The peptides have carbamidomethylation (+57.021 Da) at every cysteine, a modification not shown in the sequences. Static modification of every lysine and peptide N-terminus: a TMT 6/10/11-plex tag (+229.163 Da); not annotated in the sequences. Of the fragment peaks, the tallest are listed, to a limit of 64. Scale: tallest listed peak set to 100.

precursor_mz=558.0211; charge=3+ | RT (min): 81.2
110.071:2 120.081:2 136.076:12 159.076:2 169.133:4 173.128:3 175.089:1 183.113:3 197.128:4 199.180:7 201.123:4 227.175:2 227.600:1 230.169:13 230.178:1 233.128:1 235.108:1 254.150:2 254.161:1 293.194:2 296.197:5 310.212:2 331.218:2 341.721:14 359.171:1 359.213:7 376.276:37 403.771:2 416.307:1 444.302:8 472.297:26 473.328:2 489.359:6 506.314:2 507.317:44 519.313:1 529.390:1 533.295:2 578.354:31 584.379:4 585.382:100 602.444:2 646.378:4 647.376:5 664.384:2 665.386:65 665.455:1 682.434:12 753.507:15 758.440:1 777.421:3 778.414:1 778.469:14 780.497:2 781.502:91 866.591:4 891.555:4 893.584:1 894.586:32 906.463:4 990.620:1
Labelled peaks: y1+ at 376.276, y2+ at 507.317, y2++ at 254.161, y3+ at 578.354, y4+ at 665.386, y5+ at 778.469, y6+ at 891.555, y7+ at 990.620, b1+ at 359.213, b2+ at 472.297, b3+ at 585.382, b4+ at 682.434, b5+ at 781.502, b6+ at 894.586, y4-H2O+ at 647.376, a1+ at 331.218, a2+ at 444.302, a5+ at 753.507, a6+ at 866.591, internal-SA at 159.076, internal-PV-CO at 169.133, internal-IS-CO at 173.128, internal-IS-H2O at 183.113, internal-PV at 197.128, internal-LL-CO at 199.180, internal-IS at 201.123, internal-LL at 227.175, internal-LPV at 310.212, whole tag at 230.169
Match: ELLPVLISAMK - high, 99%
Modifications: only the fixed ones | Calculated mass: 1671.0410 Da | Bond coverage: 10 of 10 | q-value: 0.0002 | Organism: Mus musculus | Observed mass: 1671.041 Da | Order not fixed by the main ion series: none

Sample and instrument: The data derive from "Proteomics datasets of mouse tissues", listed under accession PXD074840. The origin of the sample is Mus musculus. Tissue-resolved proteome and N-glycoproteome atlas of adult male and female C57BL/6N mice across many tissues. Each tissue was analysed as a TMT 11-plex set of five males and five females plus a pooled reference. Sample details: strain: C57BL/6N; sex: male and female mixed in TMT set. Digestion enzyme: trypsin. Instrument used: Orbitrap Exploris 240. Fragmentation used: HCD.